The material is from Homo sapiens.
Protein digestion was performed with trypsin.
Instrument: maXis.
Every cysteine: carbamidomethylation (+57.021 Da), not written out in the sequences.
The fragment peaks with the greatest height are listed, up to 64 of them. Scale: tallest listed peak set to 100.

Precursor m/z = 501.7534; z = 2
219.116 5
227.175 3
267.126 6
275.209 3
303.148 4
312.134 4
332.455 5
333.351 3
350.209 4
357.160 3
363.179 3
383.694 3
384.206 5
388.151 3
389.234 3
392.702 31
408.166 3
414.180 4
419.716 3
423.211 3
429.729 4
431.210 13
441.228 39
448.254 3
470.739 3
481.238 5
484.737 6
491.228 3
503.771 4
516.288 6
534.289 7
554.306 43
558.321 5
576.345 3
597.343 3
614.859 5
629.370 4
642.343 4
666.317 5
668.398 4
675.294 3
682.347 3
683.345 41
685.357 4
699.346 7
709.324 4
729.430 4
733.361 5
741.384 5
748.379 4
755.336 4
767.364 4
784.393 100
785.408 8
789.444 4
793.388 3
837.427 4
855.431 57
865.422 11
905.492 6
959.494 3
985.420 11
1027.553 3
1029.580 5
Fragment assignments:
b2	219.12
y6-18^2+	383.69
y6^2+	392.70
y3-18	423.21
y3	441.23
int TELH	481.24
y4	554.31
y5-17	666.32
y5	683.35
b6	699.35
y6-17	767.36
y6	784.39
y7-18	837.43
y7	855.43
Top candidate: FATELHER [99%]
PTMs: none; Monoisotopic mass: 1001.4930 Da; Mass error: -0.8 ppm; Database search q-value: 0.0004; Source protein: Apolipoprotein A-IV (APOA4, P06727); Precursor neutral mass: 1001.492 Da; Cleavage: one end was not made by the enzyme; Stretches of unproven order: E7-R8